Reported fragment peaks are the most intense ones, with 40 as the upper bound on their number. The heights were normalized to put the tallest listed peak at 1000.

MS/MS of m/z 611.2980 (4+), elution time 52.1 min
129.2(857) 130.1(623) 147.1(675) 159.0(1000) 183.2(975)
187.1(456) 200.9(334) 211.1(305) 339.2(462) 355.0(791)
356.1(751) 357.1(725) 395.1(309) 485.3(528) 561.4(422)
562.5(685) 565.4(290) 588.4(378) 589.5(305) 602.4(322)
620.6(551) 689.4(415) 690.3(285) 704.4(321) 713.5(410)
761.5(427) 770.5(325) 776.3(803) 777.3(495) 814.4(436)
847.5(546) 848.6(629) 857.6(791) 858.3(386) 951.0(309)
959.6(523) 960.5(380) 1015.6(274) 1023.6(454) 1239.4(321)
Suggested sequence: VSPIQGFSSNWDYEKNEWKK
Est. probability: 0.99
Runners-up: n/a
Mods: none | Elemental formula: C112H160N28O34 | Share of listed intensity explained: 33% | Backbone bonds with an ion: 9 of 19 | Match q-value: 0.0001 | Order not fixed by the main ion series: V1-S2, P3-I4, G6-F7, D12-K15, N16-K19
Ions assigned:
129.2(857) [y1-H2O] 130.1(623) [?] 147.1(675) [y1] 159.0(1000) [immonium W] 183.2(975) [?]
187.1(456) [b2] 200.9(334) [?] 211.1(305) [?] 339.2(462) [?] 355.0(791) [?]
356.1(751) [?] 357.1(725) [?] 395.1(309) [?] 485.3(528) [?] 561.4(422) [?]
562.5(685) [?] 565.4(290) [b6-NH3] 588.4(378) [?] 589.5(305) [?] 602.4(322) [b11++]
620.6(551) [?] 689.4(415) [?] 690.3(285) [?] 704.4(321) [y5] 713.5(410) [y10++]
761.5(427) [?] 770.5(325) [y11++] 776.3(803) [?] 777.3(495) [?] 814.4(436) [?]
847.5(546) [?] 848.6(629) [?] 857.6(791) [y13++] 858.3(386) [?] 951.0(309) [?]
959.6(523) [y15++] 960.5(380) [?] 1015.6(274) [?] 1023.6(454) [y16++] 1239.4(321) [y9]

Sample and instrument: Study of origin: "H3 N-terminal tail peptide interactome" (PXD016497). Species: Xenopus laevis. Experimental condition: material: egg extract; extract: biotinylated H3.3 N-terminal tail peptide pull-down, streptavidin beads. The sample was digested using trypsin. Peptides were fragmented with HCD and the spectra were recorded on Orbitrap Fusion. Low-resolution MS/MS; allow 0.5 m/z on fragment masses.